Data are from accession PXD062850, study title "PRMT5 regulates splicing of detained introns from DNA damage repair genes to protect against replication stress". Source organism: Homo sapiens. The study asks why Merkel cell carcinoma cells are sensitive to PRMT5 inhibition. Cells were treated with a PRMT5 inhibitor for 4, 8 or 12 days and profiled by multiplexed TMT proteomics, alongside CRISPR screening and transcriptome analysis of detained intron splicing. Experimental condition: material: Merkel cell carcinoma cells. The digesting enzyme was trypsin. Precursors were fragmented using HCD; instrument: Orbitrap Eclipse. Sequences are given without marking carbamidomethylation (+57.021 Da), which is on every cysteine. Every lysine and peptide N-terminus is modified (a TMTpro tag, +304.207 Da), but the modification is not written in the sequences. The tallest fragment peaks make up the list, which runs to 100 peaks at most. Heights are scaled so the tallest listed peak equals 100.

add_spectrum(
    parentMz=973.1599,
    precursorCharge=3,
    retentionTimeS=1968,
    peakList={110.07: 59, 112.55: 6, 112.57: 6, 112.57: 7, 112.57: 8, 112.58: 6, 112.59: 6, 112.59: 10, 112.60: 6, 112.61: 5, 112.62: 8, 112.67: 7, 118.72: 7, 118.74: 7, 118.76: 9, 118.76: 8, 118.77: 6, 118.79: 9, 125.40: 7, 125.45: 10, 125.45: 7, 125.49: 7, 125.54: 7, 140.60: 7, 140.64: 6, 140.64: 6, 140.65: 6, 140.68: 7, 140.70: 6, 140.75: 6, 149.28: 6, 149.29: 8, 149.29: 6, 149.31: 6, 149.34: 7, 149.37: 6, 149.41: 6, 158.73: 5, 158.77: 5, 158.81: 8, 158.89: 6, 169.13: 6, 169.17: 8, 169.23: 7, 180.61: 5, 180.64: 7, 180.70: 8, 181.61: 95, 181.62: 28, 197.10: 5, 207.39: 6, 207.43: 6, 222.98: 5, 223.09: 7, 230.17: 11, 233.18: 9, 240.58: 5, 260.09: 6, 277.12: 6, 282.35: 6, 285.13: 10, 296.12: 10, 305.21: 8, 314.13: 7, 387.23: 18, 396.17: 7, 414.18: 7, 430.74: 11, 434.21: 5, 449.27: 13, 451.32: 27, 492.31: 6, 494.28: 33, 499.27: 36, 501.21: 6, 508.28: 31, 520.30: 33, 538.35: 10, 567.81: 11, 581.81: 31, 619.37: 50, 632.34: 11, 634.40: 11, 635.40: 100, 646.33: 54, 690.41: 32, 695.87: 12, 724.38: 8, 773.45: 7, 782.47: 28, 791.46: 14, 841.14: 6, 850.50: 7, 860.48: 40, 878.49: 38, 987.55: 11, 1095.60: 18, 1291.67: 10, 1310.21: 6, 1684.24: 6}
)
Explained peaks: {"451.32": "y1 +K", "538.35": "y2 +S", "635.40": "y3 +P", "782.47": "y4 +F", "1095.60": "y7 +PSE", "449.27": "b2 +GS", "520.30": "b3 +A", "619.37": "b4 +V", "690.41": "b5 +A", "791.46": "b6 +T", "878.49": "b7 +S", "508.28": "b8(2+) +H", "581.81": "b9(2+) +F", "1291.67": "b10 +E", "646.33": "b10(2+)", "695.87": "b11(2+) +V", "724.38": "b12(2+) +G", "773.45": "b6-18", "860.48": "b7-18", "499.27": "b8-18(2+)", "492.31": "a3", "850.50": "a7", "277.12": "internal FE", "285.13": "internal HF", "296.12": "internal PSE-18", "314.13": "internal PSE", "396.17": "internal HFE-18", "414.18": "internal HFE", "501.21": "internal SHFE", "110.07": "imm H", "305.21": "intact tag"}
Best candidate: GSAVATSHFEVGNTCPSEFPSK - almost certain
Formula: C115[13C]14H199N29[15N]4O41S; Monoisotopic mass: 2916.4573 Da; Precursor mass error: +0.2 ppm; Explained intensity: 53%; Protein: PHD finger protein 3 (PHF3, Q92576); Protein positions: 1757-1778; Precursor neutral mass: 2916.458 Da; Stretches of unproven order: G1-S2, N13-C15, P16-E18